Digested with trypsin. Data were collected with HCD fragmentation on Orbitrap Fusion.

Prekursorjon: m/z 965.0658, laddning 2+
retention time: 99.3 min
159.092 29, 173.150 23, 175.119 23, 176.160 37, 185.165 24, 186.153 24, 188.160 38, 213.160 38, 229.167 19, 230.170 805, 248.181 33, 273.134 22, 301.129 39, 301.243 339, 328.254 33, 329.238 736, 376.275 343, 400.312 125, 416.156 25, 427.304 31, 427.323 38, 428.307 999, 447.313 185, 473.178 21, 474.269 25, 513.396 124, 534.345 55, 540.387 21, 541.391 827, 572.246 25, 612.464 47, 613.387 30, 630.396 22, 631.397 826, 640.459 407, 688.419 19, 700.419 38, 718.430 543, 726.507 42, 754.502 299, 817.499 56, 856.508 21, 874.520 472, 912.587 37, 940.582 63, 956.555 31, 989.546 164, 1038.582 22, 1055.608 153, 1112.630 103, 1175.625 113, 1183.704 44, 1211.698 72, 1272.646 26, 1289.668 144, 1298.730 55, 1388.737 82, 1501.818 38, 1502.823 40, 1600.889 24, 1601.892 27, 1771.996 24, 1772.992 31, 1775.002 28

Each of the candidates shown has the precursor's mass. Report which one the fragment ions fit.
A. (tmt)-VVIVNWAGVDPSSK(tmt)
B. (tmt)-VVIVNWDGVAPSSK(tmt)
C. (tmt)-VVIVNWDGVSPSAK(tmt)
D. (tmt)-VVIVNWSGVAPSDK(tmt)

C - (tmt)-VVIVNWDGVSPSAK(tmt). Matched b and y fragment ions: 13 for A, 19 for B, 23 for C and 14 for D.

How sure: 99%
Peaks accounted for: [(159.092, "immonium W"), (185.165, "internal-VI-28"), (213.160, "internal-VI"), (230.170, "cleaved tag"), (273.134, "internal-NW-28"), (301.129, "internal-NW"), (301.243, "a_1"), (329.238, "b_1"), (376.275, "y_1"), (400.312, "a_2"), (416.156, "internal-NWD"), (428.307, "b_2"), (447.313, "y_2"), (473.178, "internal-NWDG"), (513.396, "a_3"), (534.345, "y_3"), (541.391, "b_3"), (612.464, "a_4"), (613.387, "y_4-18"), (631.397, "y_4"), (640.459, "b_4"), (700.419, "y_5-18"), (718.430, "y_5"), (726.507, "a_5"), (754.502, "b_5"), (817.499, "y_6"), (856.508, "y_7-18"), (874.520, "y_7"), (912.587, "a_6"), (940.582, "b_6"), (956.555, "precursor-17(2+)"), (989.546, "y_8"), (1038.582, "b_7-17"), (1055.608, "b_7"), (1112.630, "b_8"), (1175.625, "y_9"), (1183.704, "a_9"), (1211.698, "b_9"), (1272.646, "y_10-17"), (1289.668, "y_10"), (1298.730, "b_10"), (1388.737, "y_11"), (1501.818, "y_12"), (1502.823, "y_12+i"), (1600.889, "y_13"), (1601.892, "y_13+i")]